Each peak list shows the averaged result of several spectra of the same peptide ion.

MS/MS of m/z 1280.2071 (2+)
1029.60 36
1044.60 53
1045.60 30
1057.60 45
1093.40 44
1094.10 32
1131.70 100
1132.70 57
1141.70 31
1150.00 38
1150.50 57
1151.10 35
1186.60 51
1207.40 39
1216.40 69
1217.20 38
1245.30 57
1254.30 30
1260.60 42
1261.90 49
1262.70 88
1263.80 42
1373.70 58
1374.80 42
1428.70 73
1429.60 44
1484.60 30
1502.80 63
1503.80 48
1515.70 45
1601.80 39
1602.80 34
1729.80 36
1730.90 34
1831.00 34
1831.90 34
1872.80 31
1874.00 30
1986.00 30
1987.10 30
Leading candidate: FINKPETGAVELESPFILLADKK
Confidence: 0.99
Other candidates: none in contention
Chemical formula: C119H191N27O35 | Protein's organism: Escherichia coli | Stretches of unproven order: F1-I2, K4-E6, G8-A9, P15-I17, L19-K23
Interpreted peaks:
1044.60 → y9
1131.70 → y10
1260.60 → y11
1373.70 → y12
1502.80 → y13
1601.80 → y14
1729.80 → y16
1831.00 → y17
1093.40 → y20(2+)
1150.00 → y21(2+)
1057.60 → b10
1186.60 → b11
1428.70 → b13
1515.70 → b14
1872.80 → b17
1986.00 → b18
1484.60 → y13-H2O
1045.60 → y9 M+1
1132.70 → y10 M+1
1374.80 → y12 M+1
1429.60 → b13 M+1
1503.80 → y13 M+1
1602.80 → y14 M+1
1730.90 → y16 M+1
1831.90 → y17 M+1
1874.00 → b17 M+1
1987.10 → b18 M+1

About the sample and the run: The sample material stems from Escherichia coli. The fragments were produced by CID. MS2 resolution: low (0.5 m/z tolerance).